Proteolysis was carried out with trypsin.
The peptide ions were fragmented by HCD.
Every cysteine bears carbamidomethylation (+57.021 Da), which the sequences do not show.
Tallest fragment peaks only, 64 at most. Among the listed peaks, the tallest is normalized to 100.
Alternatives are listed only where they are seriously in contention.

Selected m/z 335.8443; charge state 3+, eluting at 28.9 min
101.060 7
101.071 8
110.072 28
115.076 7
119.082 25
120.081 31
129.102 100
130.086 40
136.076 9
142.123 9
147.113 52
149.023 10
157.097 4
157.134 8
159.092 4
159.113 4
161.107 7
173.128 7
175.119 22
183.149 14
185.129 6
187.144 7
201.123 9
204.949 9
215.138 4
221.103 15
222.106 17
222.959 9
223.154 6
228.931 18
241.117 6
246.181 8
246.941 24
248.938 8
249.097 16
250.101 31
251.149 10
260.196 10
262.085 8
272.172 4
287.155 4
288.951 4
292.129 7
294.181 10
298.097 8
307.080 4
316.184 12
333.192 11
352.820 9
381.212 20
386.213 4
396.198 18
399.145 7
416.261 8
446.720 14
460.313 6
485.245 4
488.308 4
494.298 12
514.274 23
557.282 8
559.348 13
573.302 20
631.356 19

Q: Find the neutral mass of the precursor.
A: The value is 1004.511 Da, the product of (m/z − 1.00728) and 3.

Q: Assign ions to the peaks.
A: 147.113 y1 +K, 294.181 y2 +F, 381.212 y3 +S, 494.298 y4 +L, 631.356 y5 +H, 316.184 y5++, 396.198 y6++ +C, 446.720 y7++ +T, 215.138 b2 +LT, 129.102 y1-H2O, 130.086 y1-NH3, 187.144 a2, 399.145 int. TCH, 110.072 Imm-H, 120.081 Imm-F

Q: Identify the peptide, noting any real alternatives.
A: LTCHLSFK (prob. 99%)

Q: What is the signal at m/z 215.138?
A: That peak, m/z 215.138, is b2: the first 2 residues (LT), charge 1+.